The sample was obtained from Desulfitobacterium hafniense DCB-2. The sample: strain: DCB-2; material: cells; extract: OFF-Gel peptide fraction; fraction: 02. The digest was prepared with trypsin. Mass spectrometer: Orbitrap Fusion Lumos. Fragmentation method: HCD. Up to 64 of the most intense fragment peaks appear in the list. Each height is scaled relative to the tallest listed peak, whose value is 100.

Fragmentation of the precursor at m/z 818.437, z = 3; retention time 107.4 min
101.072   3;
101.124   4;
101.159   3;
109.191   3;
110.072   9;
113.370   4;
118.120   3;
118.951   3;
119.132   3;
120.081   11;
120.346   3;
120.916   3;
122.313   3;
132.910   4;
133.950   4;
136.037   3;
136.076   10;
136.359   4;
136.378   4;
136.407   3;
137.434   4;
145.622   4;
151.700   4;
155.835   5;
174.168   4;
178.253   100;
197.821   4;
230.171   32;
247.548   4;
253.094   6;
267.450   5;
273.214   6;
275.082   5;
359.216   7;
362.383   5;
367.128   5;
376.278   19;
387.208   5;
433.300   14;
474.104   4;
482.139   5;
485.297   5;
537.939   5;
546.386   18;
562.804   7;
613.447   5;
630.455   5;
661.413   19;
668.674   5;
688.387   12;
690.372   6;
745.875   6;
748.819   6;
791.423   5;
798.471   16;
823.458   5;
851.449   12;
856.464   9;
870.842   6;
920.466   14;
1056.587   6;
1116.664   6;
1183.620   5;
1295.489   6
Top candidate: (tmt)-EM(ox)ALTELSM(ox)AGLFHDLGK(tmt)
Conf.: high, 99%
Modified residues: a TMT 6/10/11-plex tag on the N-terminus, oxidation on M2, oxidation on M9 and a TMT 6/10/11-plex tag on K18 | Formula: C102[13C]8H179N23[15N]2O33S2 | Monoisotopic mass: 2452.2748 Da | Cleavages seen: 9 of 17 | Protein match: Metal dependent phosphohydrolase (Dhaf_2111, B8FS09) | Protein positions: 62-79
Annotated peaks:
376.28  y1
433.30  y2
546.39  y3
661.41  y4
798.47  y5
359.22  b1
690.37  b4
791.42  b5
920.47  b6
856.46  b6-CH4SO
1056.59  b8-CH4SO
110.07  H immonium
120.08  F immonium
230.17  tag ion